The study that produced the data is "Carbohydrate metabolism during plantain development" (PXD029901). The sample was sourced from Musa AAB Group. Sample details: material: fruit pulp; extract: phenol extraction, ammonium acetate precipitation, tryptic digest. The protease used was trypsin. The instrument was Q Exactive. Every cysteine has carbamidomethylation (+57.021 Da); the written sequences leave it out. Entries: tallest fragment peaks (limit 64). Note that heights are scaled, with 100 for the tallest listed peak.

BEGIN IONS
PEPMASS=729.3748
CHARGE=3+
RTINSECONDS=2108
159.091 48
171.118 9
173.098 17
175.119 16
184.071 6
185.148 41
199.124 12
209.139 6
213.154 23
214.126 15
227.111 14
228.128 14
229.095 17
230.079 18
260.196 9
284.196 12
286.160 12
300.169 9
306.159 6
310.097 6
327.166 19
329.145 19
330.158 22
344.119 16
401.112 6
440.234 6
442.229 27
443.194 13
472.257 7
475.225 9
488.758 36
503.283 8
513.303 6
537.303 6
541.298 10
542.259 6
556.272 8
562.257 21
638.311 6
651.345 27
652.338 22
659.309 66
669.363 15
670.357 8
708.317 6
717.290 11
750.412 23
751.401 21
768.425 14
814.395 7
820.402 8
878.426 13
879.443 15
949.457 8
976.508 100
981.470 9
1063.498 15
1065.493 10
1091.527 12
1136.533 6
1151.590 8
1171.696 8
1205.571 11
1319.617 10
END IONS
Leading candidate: LVNDVGAVVNNDPEVNNYLK (confident)
Modifications: none; Molecular formula: C95H152N26O33; Theoretical neutral mass: 2185.1015 Da; Mass error: +0.5 ppm; Explained intensity: 36%; Cleavages seen: 13 of 19; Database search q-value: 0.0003; Observed mass: 2185.103 Da; Stretches of unproven order: L1-D4, G6-A7, N17-Y18, L19-K20
Ion assignments: 260.196 y2; 329.145 internal VND; 344.119 internal NND; 440.234 y7(2+); 442.229 b4; 488.758 y8(2+); 513.303 a5; 537.303 y4; 541.298 b5; 651.345 y5; 669.363 b7; 750.412 y6; 751.401 b8-17; 768.425 b8; 976.508 y8; 1091.527 y9; 1205.571 y10; 1319.617 y11